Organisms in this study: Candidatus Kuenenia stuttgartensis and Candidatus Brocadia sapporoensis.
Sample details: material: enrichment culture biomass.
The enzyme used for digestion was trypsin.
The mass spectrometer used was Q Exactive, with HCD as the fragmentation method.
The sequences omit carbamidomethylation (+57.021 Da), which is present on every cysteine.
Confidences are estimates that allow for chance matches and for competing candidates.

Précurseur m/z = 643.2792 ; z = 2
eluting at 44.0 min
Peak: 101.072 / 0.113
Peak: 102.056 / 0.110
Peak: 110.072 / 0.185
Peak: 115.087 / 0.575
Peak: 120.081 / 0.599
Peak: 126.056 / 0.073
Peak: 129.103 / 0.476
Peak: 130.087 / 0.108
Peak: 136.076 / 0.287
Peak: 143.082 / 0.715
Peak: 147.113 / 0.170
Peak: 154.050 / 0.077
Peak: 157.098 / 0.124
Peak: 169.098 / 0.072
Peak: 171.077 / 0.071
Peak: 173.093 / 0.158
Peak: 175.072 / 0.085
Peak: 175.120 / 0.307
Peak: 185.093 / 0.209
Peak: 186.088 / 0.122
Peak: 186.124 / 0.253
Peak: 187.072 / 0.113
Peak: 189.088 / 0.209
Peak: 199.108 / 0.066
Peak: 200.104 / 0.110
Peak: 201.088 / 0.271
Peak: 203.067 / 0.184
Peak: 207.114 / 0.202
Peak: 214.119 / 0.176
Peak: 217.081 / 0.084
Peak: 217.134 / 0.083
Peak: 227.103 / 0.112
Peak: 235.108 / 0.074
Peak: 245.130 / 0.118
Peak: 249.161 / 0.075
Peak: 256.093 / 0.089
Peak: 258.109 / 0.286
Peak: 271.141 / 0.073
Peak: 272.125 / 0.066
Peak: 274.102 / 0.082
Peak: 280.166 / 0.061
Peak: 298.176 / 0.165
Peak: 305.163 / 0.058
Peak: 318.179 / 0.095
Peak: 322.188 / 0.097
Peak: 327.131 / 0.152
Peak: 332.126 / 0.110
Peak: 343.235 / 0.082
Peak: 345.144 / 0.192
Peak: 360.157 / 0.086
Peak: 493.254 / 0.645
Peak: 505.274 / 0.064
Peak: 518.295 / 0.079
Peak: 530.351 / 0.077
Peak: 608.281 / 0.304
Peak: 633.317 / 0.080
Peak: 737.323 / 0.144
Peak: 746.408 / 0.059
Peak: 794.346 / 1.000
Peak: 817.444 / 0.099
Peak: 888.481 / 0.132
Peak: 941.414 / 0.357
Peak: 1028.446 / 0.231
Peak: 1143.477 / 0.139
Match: AADSFGEDGNFR
Probability: 99%
PTMs: none | Theoretical neutral mass: 1284.5371 Da | Matched intensity: 58% | Protein match: 2,3-bisphosphoglycerate-independent phosphoglycerate mutase 1 (apgM1, Q1Q1J1) | Location: 301-312 | Precursor neutral mass: 1284.544 Da | Stretches of unproven order: G9-N10
Annotated peaks: 794.35 [y_7], 143.08 [b_2], 493.25 [y_4], 120.08 [imm F], 115.09 [a_2], 941.41 [y_8], 175.12 [y_1], 608.28 [y_5], 258.11 [b_3], 1028.45 [y_9], 207.11 [internal SF-CO], 345.14 [b_4], 203.07 [internal DS], 327.13 [b_4-H2O], 737.32 [y_6], 1143.48 [y_10], 187.07 [internal AD], 102.06 [imm E], 322.19 [y_2], 256.09 [internal ADS-H2O], 360.16 [y_6-H2O^2+], 175.07 [internal DS-CO], 274.10 [internal ADS], 235.11 [internal SF], 305.16 [y_2-NH3]